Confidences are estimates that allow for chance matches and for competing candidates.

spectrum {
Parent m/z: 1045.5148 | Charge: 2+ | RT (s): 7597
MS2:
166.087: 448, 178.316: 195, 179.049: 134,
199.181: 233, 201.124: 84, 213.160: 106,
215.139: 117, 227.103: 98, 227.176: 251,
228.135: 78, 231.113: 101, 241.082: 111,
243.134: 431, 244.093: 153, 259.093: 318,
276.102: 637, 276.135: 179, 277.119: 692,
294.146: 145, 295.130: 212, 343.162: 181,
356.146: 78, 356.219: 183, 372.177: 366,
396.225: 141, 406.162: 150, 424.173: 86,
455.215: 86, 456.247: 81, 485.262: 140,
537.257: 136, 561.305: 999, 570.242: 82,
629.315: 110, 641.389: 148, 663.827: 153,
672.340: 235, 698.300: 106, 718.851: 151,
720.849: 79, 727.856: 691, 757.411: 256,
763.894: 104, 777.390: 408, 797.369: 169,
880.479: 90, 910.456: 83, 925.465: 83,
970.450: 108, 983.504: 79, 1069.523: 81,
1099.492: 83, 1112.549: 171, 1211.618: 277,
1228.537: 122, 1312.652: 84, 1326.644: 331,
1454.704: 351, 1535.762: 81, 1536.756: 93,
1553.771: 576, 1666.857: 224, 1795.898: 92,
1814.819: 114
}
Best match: LLEEGSKPEEVDQVLEEF
Confidence in the match: 0.99
Elemental formula: C92H144N20O35
Precursor mass error: +2.3 ppm
Intensity explained: 68%
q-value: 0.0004
Source protein: Peroxisomal bifunctional enzyme (EHHADH, Q08426)
Residues: 495-512
Measured neutral mass: 2089.015 Da
Residues whose order the peaks leave open: G5-S6, P8-E9
What each peak is: 166.087 y1; 199.181 a2; 213.160 int VL; 215.139 int LE-CO; 227.103 int PE; 227.176 b2; 228.135 int QV; 241.082 int EE-H2O; 243.134 int LE; 244.093 int DQ; 259.093 int EE; 277.119 y2-H2O; 295.130 y2; 343.162 int VDQ; 356.146 int PEE; 356.219 b3; 372.177 int LEE; 406.162 y3-H2O; 424.173 y3; 455.215 int PEEV; 456.247 int DQVL; 485.262 b4; 537.257 y4; 570.242 int PEEVD; 629.315 b6; 663.827 b12^2; 698.300 int PEEVDQ; 718.851 b13-H2O^2; 727.856 b13^2; 757.411 b7; 777.390 b14^2; 983.504 b9; 1112.549 b10; 1211.618 b11; 1326.644 b12; 1454.704 b13; 1535.762 b14-H2O; 1536.756 b14-NH3; 1553.771 b14; 1666.857 b15; 1795.898 b16

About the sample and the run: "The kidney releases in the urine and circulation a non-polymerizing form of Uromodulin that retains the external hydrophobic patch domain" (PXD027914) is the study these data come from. Taxonomy: Homo sapiens. The proteins had been digested by chymotrypsin. Fragmentation: HCD.